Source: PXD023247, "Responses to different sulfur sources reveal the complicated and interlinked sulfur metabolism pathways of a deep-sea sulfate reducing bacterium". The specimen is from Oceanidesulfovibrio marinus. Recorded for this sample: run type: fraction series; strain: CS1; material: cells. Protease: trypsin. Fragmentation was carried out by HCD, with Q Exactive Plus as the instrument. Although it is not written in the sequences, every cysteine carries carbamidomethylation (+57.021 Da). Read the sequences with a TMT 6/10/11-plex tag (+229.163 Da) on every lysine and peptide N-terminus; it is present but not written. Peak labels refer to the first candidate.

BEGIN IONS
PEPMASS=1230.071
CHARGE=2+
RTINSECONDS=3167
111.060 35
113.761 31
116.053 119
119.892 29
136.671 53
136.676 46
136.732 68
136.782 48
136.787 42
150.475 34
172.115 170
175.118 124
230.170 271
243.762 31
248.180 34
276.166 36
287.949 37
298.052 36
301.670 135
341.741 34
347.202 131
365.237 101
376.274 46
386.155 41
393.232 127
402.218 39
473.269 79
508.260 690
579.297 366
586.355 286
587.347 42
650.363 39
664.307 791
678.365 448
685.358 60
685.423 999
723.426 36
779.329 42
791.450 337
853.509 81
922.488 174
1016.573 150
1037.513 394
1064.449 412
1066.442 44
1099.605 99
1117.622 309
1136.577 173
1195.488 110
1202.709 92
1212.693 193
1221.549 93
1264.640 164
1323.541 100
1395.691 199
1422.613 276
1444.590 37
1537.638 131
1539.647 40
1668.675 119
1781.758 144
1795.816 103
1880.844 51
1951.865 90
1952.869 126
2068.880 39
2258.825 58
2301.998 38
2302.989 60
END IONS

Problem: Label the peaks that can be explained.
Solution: [(175.12, "y1"), (230.17, "cleaved tag"), (276.17, "y2"), (347.20, "y3"), (365.24, "a1"), (393.23, "b1"), (508.26, "b2"), (579.30, "b3"), (664.31, "y6"), (678.37, "b4"), (779.33, "y7"), (791.45, "b5"), (922.49, "b6"), (1037.51, "b7"), (1064.45, "y10"), (1136.58, "b8"), (1195.49, "y11"), (1221.55, "prec-NH3(2+)"), (1264.64, "b9"), (1323.54, "y12"), (1395.69, "b10"), (1422.61, "y13"), (1537.64, "y14"), (1668.68, "y15"), (1781.76, "y16"), (1795.82, "b14"), (1880.84, "y17"), (1951.87, "y18"), (1952.87, "y18 M+1")]

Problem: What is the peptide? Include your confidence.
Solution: YDAVLMDVQMPGMDGMEATR
Posterior probability: 0.99

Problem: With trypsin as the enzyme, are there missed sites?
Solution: Zero missed sites.

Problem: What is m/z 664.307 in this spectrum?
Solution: m/z 664.307 is labelled y6, which refers to the last 6 residues (GMEATR), charge 1+.

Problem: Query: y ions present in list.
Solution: y1, y2, y3, y6, y7, y10, y11, y12, y13, y14, y15, y16, y17 and y18.

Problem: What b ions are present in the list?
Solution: b1, b2, b3, b4, b5, b6, b7, b8, b9, b10 and b14.